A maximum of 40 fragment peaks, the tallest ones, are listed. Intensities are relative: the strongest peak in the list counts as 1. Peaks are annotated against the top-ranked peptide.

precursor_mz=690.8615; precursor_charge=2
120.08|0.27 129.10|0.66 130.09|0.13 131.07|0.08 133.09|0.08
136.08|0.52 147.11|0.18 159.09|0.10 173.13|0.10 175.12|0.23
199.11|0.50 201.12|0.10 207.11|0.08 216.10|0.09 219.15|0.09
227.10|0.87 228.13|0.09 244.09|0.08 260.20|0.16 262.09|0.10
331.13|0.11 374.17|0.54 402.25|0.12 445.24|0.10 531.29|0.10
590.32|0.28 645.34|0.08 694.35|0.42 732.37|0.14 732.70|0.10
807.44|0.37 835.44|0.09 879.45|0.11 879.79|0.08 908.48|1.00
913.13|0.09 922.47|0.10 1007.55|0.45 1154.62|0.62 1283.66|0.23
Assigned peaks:
  908.48 y7
  227.10 b2
  1154.62 y9
  374.17 b3
  136.08 imm(Y)
  199.11 a2
  1007.55 y8
  694.35 y5
  807.44 y6
  120.08 imm(F)
  175.12 y1
  1283.66 y10
  402.25 y3
  531.29 y4
  201.12 VT internal
  173.13 VT-CO internal
  228.13 VQ internal
Peptide call: PEFVTLYEVQR (confident)
Elemental formula: C64H97N15O19
Error: -0.0 ppm
Cleavages seen: 9 of 10
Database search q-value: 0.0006
Source protein: Coatomer subunit alpha (alphaCOP, O77285)
Taxon: Drosophila melanogaster
Peptide ends: one end was not made by the enzyme

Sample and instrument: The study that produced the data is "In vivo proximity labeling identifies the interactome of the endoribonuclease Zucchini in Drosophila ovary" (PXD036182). Source species: Drosophila melanogaster. Sample details: material: ovary; genotype: transgenic Zucchini-TurboID; treatment: bait: Zucchini-TurboID; extract: streptavidin-enriched biotinylated peptides. Proteins were digested with trypsin. Acquisition: HCD on Orbitrap Eclipse.